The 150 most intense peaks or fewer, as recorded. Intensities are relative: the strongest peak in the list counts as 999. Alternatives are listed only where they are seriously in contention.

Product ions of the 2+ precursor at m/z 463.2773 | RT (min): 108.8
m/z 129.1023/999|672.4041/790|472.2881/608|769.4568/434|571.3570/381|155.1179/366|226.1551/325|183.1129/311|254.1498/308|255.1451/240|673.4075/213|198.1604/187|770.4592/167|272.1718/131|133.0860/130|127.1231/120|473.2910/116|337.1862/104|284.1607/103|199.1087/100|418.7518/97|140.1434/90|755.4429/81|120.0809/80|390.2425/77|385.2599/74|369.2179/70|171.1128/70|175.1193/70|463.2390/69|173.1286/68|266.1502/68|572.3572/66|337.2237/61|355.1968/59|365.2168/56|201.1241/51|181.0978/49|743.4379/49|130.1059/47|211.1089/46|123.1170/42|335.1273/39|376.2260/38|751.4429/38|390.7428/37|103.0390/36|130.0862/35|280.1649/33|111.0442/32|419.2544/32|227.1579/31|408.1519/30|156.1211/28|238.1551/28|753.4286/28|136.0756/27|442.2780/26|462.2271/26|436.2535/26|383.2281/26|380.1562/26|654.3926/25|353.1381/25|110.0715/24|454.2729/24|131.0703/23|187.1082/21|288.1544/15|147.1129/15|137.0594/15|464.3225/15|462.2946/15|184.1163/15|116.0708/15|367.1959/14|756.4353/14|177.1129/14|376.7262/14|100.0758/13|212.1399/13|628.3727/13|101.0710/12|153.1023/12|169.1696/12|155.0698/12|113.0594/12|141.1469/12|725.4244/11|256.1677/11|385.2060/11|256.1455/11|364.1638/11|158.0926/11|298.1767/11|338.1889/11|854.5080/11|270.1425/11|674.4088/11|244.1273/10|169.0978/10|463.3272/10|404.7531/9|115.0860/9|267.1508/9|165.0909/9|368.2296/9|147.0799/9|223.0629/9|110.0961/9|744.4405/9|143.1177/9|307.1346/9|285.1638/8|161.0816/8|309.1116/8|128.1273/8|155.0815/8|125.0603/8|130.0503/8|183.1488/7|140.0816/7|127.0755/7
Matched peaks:
* 472.2881 = y(4)
* 571.3570 = y(5)
* 255.1451 = y(2)-NH3
* 272.1718 = y(2)
* 473.2910 = y(4) 13C
* 337.1862 = b(3)-H2O
* 284.1607 = int. SPV
* 755.4429 = y(7)
* 369.2179 = y(7)-H2O^2
* 171.1128 = b(1)
* 175.1193 = y(1)
* 266.1502 = int. SPV-H2O
* 572.3572 = y(5) 13C
* 355.1968 = b(3)
* 751.4429 = b(7)
* 280.1649 = int. ISP-H2O
* 436.2535 = b(4)-H2O
* 256.1455 = y(2)-NH3 13C
* 158.0926 = y(1)-NH3
* 298.1767 = int. ISP
* 338.1889 = b(3)-H2O 13C
* 267.1508 = int. SPV-H2O 13C
* 143.1177 = a(1)
* 285.1638 = int. SPV 13C
Peptide candidates:
* [Carbamidomethyl]-LSPVISPR	30%
* another sequence or form	70%

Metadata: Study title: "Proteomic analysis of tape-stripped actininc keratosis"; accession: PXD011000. The sample originates from Homo sapiens. Sample details: material: skin stratum corneum (tape strip); clinical group: normal skin. The protein sample was treated with trypsin for digestion. These are HCD spectra acquired on Q Exactive.